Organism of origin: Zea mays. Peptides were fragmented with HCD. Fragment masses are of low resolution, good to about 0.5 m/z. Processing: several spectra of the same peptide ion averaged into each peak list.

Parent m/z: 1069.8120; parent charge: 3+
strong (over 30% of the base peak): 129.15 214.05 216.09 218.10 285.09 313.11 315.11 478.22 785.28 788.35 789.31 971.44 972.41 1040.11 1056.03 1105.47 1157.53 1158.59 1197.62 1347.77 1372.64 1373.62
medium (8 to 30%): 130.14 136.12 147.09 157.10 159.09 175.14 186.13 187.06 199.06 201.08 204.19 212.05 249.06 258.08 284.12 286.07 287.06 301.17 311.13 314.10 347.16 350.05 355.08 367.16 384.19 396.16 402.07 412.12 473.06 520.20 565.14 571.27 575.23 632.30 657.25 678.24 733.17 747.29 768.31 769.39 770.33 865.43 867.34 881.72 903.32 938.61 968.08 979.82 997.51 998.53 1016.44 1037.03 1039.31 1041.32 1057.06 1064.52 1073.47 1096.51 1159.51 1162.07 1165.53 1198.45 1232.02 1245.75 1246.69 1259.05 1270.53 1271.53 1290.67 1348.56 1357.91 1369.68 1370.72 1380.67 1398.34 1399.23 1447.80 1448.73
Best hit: VGGVVTN[+0.9840]WALVSM[+15.9949]NHDTQSC[+57.0215]MDPNVMEAK
Conf.: 85%
Competing matches: VGGVVTN[+0.9840]WALVSMNHDTQSC[+57.0215]M[+15.9949]DPNVMEAK (10%)
PTMs: deamidation on N7, oxidation on M13 and carbamidomethylation on C20
Elemental formula: C133H211N37O47S4
Explained intensity: 31%
Bonds covered: 17 of 28
Stretches of unproven order: V1-G2, S12-M21, N24-V25
Peak annotations (best match): 129.15 is a2+ or y1-H2O+; 147.09 is y1+; 157.10 is b2+; 159.09 is immonium W; 186.13 is a3+; 201.08 is y2-NH3+; 214.05 is b3+; 218.10 is y2+; 313.11 is b4+; 347.16 is y3+; 384.19 is a5+; 412.12 is b5+; 478.22 is y4+; 788.35 is y7+; 789.31 is y7+ 13C; 903.32 is y8+; 998.53 is b10+; 1016.44 is y9-H2O+; 1056.03 is y18++; 1105.47 is y19++; 1162.07 is y20++; 1197.62 is y21++; 1259.05 is b23++; 1290.67 is y22++; 1347.77 is y23++